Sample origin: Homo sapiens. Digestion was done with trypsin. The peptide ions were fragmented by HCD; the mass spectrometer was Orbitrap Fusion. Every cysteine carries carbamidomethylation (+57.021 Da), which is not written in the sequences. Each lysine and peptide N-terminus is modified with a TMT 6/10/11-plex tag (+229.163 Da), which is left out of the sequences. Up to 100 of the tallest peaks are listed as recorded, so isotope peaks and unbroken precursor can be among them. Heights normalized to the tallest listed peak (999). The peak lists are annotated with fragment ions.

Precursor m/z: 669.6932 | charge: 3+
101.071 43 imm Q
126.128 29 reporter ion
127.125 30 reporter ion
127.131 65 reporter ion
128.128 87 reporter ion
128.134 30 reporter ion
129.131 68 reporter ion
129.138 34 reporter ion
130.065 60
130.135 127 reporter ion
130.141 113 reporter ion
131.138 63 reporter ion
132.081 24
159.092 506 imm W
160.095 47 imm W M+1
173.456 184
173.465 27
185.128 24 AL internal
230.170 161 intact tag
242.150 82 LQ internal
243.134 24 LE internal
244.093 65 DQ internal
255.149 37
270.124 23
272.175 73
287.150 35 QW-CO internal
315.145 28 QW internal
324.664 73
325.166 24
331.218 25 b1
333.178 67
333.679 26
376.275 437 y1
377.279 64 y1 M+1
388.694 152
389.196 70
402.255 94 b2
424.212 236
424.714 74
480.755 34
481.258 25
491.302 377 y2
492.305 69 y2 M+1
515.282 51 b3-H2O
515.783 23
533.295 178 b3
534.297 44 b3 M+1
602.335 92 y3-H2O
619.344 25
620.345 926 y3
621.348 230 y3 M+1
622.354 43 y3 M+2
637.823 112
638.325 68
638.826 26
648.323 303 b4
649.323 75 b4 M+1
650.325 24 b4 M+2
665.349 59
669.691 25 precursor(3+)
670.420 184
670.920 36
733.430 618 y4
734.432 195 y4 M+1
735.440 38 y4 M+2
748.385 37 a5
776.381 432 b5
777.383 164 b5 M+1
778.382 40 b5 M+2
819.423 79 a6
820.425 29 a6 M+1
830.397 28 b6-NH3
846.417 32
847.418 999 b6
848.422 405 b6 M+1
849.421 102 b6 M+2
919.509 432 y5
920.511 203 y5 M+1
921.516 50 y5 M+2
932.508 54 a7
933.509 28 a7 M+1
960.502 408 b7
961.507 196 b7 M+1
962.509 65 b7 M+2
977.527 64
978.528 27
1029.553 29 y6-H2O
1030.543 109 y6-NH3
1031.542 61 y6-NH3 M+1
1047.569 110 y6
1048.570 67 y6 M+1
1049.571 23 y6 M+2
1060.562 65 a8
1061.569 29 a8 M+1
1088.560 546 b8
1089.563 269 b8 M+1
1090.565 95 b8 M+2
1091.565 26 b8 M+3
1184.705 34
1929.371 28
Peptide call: TAMDQALQWLEDK
Match probability: 0.99
Modified residues: only the fixed ones
Explained intensity: 85%
Cleavages seen: 12 of 12
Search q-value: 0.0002
Precursor neutral mass: 2006.058 Da